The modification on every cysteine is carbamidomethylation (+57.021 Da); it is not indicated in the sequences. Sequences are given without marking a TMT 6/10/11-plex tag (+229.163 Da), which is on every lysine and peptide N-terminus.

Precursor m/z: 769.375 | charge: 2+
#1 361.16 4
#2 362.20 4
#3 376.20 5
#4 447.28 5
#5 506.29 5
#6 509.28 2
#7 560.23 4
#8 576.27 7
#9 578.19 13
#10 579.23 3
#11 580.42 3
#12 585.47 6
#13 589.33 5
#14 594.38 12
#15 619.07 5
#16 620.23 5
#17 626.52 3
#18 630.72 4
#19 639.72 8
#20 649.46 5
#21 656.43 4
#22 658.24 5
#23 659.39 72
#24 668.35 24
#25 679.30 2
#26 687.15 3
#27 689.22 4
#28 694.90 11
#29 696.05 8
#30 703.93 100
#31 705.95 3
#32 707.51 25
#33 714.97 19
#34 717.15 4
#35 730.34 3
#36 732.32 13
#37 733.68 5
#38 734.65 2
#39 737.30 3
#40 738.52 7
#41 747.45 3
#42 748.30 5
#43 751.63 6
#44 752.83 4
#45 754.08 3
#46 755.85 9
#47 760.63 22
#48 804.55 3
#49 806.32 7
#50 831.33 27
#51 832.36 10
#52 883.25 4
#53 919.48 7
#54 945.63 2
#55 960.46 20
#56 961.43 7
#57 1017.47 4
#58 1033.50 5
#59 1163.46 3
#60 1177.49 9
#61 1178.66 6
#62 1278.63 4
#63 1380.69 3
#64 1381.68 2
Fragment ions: y6 at 578.19, y8 +VE at 806.32, y9 +I at 919.48, b4 at 732.32, b5 +V at 831.33, b6 +E at 960.46, b7 +G at 1017.47, b9 +CT at 1278.63, y6-H2O at 560.23, y7-H2O at 689.22, y11 or b8 at 1177.49, precursor-H2O++ at 760.63, y6 isotope at 579.23, b5 isotope at 832.36, b6 isotope at 961.43
Best candidate: MEEIVEGCTGAL
Posterior probability: 0.99
Modified residues: only the fixed ones
Calculated monoisotopic mass: 1536.7367 Da
Backbone bonds with an ion: 6 of 11
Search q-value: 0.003
Termini: one end was not made by the enzyme

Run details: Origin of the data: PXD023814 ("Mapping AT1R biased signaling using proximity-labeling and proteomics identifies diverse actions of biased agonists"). The sample was obtained from Homo sapiens. Recorded for this sample: material: cells (streptavidin-enriched proximity-labeled proteins); genotype: doxycycline-inducible AT1R-APEX overexpression; extract: biotin-streptavidin enrichment; method: TMT multiplexed labeling, Orbitrap. Enzymatic digestion was performed using trypsin. Precursors were fragmented using CID. Fragment m/z values are accurate only to about 0.5.